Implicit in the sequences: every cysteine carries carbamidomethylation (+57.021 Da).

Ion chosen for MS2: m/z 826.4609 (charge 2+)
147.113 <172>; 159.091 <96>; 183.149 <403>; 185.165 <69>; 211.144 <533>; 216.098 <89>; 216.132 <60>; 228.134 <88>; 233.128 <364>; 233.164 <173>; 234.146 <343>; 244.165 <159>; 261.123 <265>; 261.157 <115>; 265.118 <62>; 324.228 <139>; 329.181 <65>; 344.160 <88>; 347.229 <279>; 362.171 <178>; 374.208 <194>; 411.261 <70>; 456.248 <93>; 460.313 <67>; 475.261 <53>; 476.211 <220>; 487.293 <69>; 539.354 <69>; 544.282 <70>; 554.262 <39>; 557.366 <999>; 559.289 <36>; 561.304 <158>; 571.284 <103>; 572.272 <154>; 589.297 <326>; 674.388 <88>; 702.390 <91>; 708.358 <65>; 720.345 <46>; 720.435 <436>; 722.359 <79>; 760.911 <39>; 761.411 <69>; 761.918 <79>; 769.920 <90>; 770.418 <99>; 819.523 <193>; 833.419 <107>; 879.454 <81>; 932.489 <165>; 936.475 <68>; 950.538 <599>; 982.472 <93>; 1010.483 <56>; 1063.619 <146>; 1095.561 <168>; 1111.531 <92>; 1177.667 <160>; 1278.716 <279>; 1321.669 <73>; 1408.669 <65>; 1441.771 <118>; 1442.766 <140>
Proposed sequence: LPYTNIMVYPLLSK
Match confidence: high
Molecular formula: C79H126N16O20S
Calculated monoisotopic mass: 1650.9055 Da
Error: +1.1 ppm
Share of listed intensity explained: 83%
Cleavages seen: 13 of 13
Explained peaks: 147.113 = y(1), 234.146 = y(2), 347.229 = y(3), 460.313 = y(4), 557.366 = y(5), 720.435 = y(6), 950.538 = y(8), 1063.619 = y(9), 1177.667 = y(10), 1278.716 = y(11), 1441.771 = y(12), 769.920 = y(13)^2+, 211.144 = b(2), 374.208 = b(3), 475.261 = b(4), 589.297 = b(5), 702.390 = b(6), 833.419 = b(7), 932.489 = b(8), 1095.561 = b(9), 216.132 = y(2)-H2O, 539.354 = y(5)-H2O, 760.911 = y(13)-H2O^2+, 761.411 = y(13)-NH3^2+, 571.284 = b(5)-H2O, 572.272 = b(5)-NH3, 183.149 = a(2), 561.304 = a(5), 674.388 = a(6), 216.098 = TN internal, 228.134 = NI internal, 233.128 = PY-CO internal, 261.123 = PY internal, 265.118 = YT internal, 324.228 = PLL internal, 329.181 = TNI internal, 344.160 = PYT-H2O internal, 362.171 = PYT internal, 411.261 = PLLS internal, 476.211 = PYTN internal, 487.293 = YPLL internal, 761.918 = y(13)-NH3^2+ iso1, 770.418 = y(13)^2+ iso1, 1442.766 = y(12) iso1

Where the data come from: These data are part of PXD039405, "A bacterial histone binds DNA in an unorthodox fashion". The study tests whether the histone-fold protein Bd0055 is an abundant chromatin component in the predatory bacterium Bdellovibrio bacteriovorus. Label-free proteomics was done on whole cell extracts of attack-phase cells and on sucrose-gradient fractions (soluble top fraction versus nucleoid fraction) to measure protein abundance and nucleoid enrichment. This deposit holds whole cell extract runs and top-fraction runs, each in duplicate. Sample details: organism: Bdellovibrio bacteriovorus; material: cells; extract: whole cell extract; method: Q Exactive, HCD, 120 min gradient. Cleaved with trypsin. Fragmentation used: HCD.